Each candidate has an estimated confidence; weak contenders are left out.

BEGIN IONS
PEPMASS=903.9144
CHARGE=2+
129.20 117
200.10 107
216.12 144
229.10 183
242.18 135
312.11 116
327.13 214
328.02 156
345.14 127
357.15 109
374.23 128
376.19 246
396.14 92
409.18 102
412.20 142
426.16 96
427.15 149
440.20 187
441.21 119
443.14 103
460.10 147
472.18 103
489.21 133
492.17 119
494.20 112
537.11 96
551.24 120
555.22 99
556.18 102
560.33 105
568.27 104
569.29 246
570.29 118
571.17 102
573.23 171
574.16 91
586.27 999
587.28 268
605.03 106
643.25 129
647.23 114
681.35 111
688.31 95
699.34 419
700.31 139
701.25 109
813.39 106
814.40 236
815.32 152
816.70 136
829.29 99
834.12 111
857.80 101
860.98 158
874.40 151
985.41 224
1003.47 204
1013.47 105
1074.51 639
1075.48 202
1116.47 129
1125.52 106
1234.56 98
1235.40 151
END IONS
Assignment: LDTNEC(+57.02)PYDLPDNLK [0.99]
Modified residues: carbamidomethylation on C6
Formula: C77H119N19O29S
Monoisotopic mass: 1805.8142 Da
Precursor error: +0.0 ppm
Share of listed intensity explained: 51%
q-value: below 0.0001
Protein's organism: Trichodesmium erythraeum
Measured neutral mass: 1805.814 Da
What each peak is:
ion	m/z
b2	229.10
y2-H2O	242.18
b3-H2O	312.11
y3-NH3	357.15
y3	374.23
b4-H2O	426.16
b4-NH3	427.15
y4-NH3	472.18
y4	489.21
b5-H2O	555.22
b5-NH3	556.18
y5-H2O	568.27
y5-NH3	569.29
y5-NH3 iso1	570.29
b5	573.23
y5	586.27
y5 iso1	587.28
y6-H2O	681.35
y6	699.34
y6 iso1	700.31
y7	814.40
y7 iso1	815.32
y9	1074.51
y9 iso1	1075.48
y10	1234.56

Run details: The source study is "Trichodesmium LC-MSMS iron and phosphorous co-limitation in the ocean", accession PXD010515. Sampled organism(s): Trichodesmium erythraeum IMS101. Recorded for this sample: strain: IMS101. The protease here was trypsin. For these measurements the instrument was Orbitrap Fusion. The fragment scans are low resolution (about ±0.5 m/z).